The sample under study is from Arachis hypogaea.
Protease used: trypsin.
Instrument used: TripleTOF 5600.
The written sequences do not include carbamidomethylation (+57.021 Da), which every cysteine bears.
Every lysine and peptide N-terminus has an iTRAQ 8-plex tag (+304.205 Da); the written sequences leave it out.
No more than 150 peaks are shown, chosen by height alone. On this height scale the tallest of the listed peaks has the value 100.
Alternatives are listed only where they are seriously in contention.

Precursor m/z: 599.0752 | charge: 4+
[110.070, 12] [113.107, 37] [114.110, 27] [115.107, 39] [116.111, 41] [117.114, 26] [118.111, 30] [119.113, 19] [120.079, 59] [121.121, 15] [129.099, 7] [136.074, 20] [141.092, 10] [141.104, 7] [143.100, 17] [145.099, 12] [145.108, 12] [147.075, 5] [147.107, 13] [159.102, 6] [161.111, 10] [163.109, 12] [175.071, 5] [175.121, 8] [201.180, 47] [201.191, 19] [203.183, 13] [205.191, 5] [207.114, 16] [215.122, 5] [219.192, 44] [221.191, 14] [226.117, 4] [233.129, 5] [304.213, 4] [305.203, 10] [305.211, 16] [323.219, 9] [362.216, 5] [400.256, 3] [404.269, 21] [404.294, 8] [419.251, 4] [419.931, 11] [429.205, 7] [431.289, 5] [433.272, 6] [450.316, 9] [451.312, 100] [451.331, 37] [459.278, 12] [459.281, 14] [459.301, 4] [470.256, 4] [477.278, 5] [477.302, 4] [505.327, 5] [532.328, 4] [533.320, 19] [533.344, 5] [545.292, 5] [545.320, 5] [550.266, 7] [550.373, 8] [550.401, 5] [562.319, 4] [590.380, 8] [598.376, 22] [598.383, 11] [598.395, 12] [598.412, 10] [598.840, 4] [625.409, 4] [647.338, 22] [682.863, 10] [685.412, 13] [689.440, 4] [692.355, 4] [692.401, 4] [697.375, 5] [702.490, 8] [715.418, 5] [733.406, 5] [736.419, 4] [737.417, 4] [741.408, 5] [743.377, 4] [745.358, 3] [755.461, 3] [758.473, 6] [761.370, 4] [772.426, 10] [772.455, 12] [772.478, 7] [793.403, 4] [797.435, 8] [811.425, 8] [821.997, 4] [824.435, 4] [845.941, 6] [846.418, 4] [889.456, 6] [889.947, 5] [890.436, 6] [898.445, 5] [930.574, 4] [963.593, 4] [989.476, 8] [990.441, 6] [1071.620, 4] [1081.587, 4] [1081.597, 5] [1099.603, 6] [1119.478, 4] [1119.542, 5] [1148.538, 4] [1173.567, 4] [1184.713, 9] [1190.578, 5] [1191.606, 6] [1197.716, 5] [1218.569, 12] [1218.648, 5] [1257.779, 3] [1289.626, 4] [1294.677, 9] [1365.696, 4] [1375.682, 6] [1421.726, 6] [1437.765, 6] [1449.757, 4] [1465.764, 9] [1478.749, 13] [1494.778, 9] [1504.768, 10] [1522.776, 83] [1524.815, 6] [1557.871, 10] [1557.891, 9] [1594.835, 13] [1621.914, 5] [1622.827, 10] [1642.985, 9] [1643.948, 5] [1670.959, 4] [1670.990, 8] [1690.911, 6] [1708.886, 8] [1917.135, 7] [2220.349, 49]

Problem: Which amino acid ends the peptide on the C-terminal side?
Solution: Lysine, K.

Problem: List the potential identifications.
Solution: VEYQTRPDATGVSSFK (confidence 0.99)

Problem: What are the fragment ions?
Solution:
451.312: y1
685.412: y3
772.455: y4
533.320: b2
824.435: b4
1081.597: b6
647.338: b8^2+
682.863: b9^2+
1465.764: b10
1522.776: b11
811.425: b12^2+
1708.886: b13
898.445: b14^2+
1294.677: y10-H2O
1504.768: b11-H2O
845.941: b13-H2O^2+
846.418: b13-NH3^2+
889.456: b14-H2O^2+
889.947: b14-NH3^2+
505.327: a2
1437.765: a10
1494.778: a11
136.074: Y immonium
305.211: intact tag
113.107: reporter
114.110: reporter
115.107: reporter
116.111: reporter
117.114: reporter
118.111: reporter
119.113: reporter
121.121: reporter

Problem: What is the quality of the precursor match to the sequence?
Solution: Theoretical m/z 599.0785; mass error -5.5 ppm.

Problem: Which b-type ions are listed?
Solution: b2, b4, b6, b8, b9, b10, b11, b12, b13 and b14.

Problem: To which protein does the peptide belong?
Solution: Dolichyl-diphosphooligosaccharide--protein glycosyltransferase subunit 1 (Ahy_A09g041478, A0A445BCW2), residues 269 to 284 (not unique: other genes encoding it, 1).